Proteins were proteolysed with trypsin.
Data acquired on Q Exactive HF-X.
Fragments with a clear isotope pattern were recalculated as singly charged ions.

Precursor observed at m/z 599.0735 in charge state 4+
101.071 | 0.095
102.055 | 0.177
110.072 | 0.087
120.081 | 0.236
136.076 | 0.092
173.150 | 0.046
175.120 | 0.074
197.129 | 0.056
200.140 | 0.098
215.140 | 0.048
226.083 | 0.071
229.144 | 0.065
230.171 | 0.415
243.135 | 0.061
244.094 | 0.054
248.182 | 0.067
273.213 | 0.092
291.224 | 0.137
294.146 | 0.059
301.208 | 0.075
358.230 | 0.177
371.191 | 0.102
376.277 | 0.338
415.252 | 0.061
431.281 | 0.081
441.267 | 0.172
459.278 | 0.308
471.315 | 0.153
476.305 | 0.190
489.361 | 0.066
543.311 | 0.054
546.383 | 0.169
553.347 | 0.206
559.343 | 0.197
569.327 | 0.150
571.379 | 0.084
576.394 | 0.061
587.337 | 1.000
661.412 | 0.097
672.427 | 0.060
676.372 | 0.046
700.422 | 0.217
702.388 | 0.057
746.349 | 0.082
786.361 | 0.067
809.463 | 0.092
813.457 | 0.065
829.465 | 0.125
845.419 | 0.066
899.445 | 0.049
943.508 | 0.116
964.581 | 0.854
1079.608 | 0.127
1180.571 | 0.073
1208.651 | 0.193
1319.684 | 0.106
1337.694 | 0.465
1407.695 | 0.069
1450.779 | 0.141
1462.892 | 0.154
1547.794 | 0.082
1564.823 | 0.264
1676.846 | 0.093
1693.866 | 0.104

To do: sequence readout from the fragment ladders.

Neutral precursor mass: 2392.265 Da, from m/z 599.0735 at charge 4+.

y series, read from the C-terminus, beginning at water plus a proton (19.018):
y1 376.277: +357.259 = K(+229.16)
y2 489.361: +113.084 = L/I
y3 546.383: +57.022 = G
y4 661.412: +115.029 = D
y6 964.581: +303.169 = a gap consistent with F + R
y7 1079.608: +115.027 = D
y8 1208.651: +129.043 = E
y9 1337.694: +129.043 = E
y10 1450.779: +113.085 = L/I
y11 1564.823: +114.044 = N
y12 1693.866: +129.043 = E
MH+ exceeds the last y ion by 699.41, corresponding to a gap, not read here

b ladder (N-terminus first), start = proton (1.007):
b1 301.208: +300.201 = A with the terminal +229.16
b2 358.230: +57.022 = G
b3 459.278: +101.048 = T
b4 587.337: +128.059 = Q
b5 700.422: +113.085 = L/I
b6 829.465: +129.043 = E
b7 943.508: +114.043 = N

Partial sequence: (tmt)-AGTQLENLEED(303.169 Da)DGLK(tmt). L is written for L/I.

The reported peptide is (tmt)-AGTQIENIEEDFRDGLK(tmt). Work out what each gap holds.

FR accounts for the 303.169 gap (calc. 303.170).
The whole peptide comes to 2392.264 Da, against 2392.265 measured.

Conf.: 0.99
Peak labels: 101.071 -> immonium Q; 102.055 -> immonium E; 120.081 -> immonium F; 215.140 -> internal IE-CO; 226.083 -> internal EN-H2O; 230.171 -> tag ion; 243.135 -> internal IE; 244.094 -> internal EN; 273.213 -> a1; 301.208 -> b1; 358.230 -> b2; 371.191 -> internal QIE; 376.277 -> y1; 431.281 -> a3; 441.267 -> b3-H2O; 459.278 -> b3; 489.361 -> y2; 546.383 -> y3; 559.343 -> a4; 569.327 -> b4-H2O; 587.337 -> b4; 661.412 -> y4; 672.427 -> a5; 700.422 -> b5; 829.465 -> b6; 943.508 -> b7; 964.581 -> y6; 1079.608 -> y7; 1208.651 -> y8; 1319.684 -> y9-H2O; 1337.694 -> y9; 1450.779 -> y10; 1547.794 -> y11-NH3; 1564.823 -> y11; 1676.846 -> y12-NH3; 1693.866 -> y12